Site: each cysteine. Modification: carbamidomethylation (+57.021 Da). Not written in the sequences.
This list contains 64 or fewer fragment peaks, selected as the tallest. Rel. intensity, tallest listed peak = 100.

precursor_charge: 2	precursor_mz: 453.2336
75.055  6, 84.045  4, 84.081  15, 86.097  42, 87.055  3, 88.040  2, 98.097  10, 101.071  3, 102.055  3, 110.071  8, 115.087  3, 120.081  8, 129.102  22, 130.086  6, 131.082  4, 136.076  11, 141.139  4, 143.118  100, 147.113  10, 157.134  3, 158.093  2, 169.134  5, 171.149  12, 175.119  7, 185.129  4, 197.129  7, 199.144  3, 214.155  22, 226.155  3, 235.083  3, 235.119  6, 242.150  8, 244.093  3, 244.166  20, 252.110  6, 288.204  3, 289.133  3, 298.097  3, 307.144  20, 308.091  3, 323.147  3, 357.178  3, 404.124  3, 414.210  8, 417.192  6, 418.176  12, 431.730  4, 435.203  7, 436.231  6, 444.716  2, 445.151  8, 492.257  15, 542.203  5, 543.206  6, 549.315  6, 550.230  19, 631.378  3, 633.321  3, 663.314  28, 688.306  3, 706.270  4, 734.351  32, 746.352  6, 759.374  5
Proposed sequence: no reliable match
Measured neutral mass: 904.453 Da

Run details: Taxon: Borreliella burgdorferi. Sample details: run type: fraction series; strain: B31-5A4; extract: total proteome, high pH reversed-phase fractionation; fraction: fraction 8.